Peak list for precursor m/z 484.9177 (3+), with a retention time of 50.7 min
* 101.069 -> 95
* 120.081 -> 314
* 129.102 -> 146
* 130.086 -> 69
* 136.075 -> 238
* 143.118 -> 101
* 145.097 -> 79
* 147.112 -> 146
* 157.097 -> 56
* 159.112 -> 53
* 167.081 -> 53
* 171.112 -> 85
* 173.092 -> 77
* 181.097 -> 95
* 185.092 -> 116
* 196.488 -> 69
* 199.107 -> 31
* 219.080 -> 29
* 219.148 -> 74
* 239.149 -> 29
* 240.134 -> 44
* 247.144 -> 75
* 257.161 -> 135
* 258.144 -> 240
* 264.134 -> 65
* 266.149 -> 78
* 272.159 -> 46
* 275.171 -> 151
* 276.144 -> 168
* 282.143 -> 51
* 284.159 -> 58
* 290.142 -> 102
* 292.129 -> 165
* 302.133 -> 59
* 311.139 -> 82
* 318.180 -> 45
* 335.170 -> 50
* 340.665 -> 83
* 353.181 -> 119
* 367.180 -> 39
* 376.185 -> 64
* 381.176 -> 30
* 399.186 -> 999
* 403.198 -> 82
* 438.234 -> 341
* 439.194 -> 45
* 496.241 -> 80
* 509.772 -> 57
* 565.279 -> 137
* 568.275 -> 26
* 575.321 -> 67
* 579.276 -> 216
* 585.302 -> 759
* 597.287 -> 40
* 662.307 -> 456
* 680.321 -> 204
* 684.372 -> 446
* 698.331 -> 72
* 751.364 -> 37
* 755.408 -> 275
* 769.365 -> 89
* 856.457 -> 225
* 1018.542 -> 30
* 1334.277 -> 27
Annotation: 147.112 y1+ +K, 275.171 y2+ +Q, 438.234 y3+ +Y, 585.302 y4+ +F, 684.372 y5+ +V, 755.408 y6+ +A, 856.457 y7+ +T, 185.092 b2+ +PS, 284.159 b3+ +V, 399.186 b4+ +D, 496.241 b5+ +P, 597.287 b6+ +T, 698.331 b7+ +T, 769.365 b8+ +A, 129.102 y1-H2O+, 130.086 y1-NH3+, 257.161 y2-H2O+, 258.144 y2-NH3+, 568.275 y4-NH3+, 167.081 b2-H2O+, 266.149 b3-H2O+, 381.176 b4-H2O+, 579.276 b6-H2O+, 680.321 b7-H2O+, 751.364 b8-H2O+, 157.097 a2+, 143.118 internal AV-CO, 145.097 internal TA-CO, 171.112 internal AV, 173.092 internal TA, 181.097 internal PT-H2O, 199.107 internal PT, 219.148 internal VF-CO, 247.144 internal VF, 264.134 internal YQ-CO, 272.159 internal TAV, 292.129 internal YQ, 302.133 internal SVD, 311.139 internal FY, 318.180 internal AVF, 439.194 internal FYQ, 101.069 imm(Q), 120.081 imm(F), 136.075 imm(Y)
Best hit: PSVDPTTAVFYQK
Match probability: 0.99
Chemical formula: C67H101N15O21
Calculated monoisotopic mass: 1451.7296 Da
Error: +1.1 ppm
Bonds covered: 11 of 12
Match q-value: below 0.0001
Observed mass: 1451.731 Da
Termini: one end was not made by the enzyme
Order not shown by the fragments: P1-S2

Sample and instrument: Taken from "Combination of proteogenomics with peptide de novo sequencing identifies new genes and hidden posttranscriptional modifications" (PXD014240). The sample under study is from Sordaria macrospora. Conditions of this sample: strain: R19027 (wild type); genotype: wild type; genome: PRJNA391581; material: mycelium; time: 7 days; medium: BMM liquid medium; method: trypsin digestion, pH 8. Peptides were produced with trypsin as the protease.